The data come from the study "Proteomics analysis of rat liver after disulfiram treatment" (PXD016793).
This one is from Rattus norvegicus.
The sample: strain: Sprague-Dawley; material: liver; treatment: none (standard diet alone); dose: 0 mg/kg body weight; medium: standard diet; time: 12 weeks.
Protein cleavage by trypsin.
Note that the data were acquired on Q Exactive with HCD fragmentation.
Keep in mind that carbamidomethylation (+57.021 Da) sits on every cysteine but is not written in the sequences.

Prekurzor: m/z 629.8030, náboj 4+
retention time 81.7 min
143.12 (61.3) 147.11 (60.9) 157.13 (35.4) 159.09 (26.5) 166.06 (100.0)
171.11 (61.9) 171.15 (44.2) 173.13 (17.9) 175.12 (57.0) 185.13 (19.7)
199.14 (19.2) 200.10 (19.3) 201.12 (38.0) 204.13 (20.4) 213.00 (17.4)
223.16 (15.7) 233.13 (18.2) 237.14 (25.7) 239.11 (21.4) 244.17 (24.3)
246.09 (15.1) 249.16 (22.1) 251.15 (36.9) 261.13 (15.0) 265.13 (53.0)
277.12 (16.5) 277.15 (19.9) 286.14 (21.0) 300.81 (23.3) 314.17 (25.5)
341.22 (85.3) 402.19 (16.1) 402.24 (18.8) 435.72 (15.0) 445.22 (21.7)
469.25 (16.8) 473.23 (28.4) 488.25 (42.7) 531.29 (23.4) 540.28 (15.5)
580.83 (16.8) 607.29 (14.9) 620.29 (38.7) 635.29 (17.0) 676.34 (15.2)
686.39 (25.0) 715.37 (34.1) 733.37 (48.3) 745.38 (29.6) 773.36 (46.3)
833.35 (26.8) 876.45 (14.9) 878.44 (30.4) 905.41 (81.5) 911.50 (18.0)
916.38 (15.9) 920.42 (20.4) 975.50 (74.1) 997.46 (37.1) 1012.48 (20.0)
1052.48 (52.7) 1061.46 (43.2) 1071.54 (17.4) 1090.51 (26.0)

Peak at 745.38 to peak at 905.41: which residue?
Observed difference: 160.03. Matching residue: cysteine (C) with carbamidomethylation. Residue mass: 160.03.

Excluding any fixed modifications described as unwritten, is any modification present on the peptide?
Yes, list formylation on the N-terminus.

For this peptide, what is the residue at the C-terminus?
Arginine, written R.

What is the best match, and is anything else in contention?
[+27.9949]-HVHAFIHTPTGTHFCDVEQVR (confidence 90%)

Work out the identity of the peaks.
166.06 b1; 905.41 y7; 175.12 y1; 265.13 b2; 1052.48 y8; 733.37 b6; 773.36 y13++; 620.29 b5; 715.37 b6-H2O; 745.38 y6; 473.23 b4; 237.14 a2; 531.29 y4; 402.24 y3; 469.25 internal HAFI; 402.19 b3; 435.72 b7++

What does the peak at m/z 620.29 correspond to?
m/z 620.29 is b5: the first 5 residues (HVHAF), charge 1+.